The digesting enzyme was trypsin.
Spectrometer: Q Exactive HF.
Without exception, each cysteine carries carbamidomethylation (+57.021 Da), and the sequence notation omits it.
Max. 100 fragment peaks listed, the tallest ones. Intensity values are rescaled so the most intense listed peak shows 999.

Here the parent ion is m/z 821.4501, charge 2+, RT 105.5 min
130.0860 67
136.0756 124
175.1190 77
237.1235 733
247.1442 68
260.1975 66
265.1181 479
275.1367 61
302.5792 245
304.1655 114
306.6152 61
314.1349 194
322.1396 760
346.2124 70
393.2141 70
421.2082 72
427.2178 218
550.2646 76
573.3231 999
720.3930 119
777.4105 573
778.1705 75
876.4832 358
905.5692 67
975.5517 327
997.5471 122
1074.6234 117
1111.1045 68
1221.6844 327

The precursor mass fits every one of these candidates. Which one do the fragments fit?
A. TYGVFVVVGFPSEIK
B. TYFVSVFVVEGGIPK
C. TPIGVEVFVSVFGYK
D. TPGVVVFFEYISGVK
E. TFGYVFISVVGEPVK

Option A.

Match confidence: 99%
Marked peaks: 573.3231: y5, 322.1396: b3, 237.1235: a2, 777.4105: y7, 265.1181: b2, 876.4832: y8, 975.5517: y9, 1221.6844: y11, 427.2178: internal PSEI, 314.1349: internal PSE, 136.0756: immonium Y, 720.3930: y6, 1074.6234: y10, 304.1655: internal GVF, 550.2646: b5-H2O, 421.2082: b4, 346.2124: internal VFV, 393.2141: a4, 247.1442: internal VF, 130.0860: y1-NH3, 260.1975: y2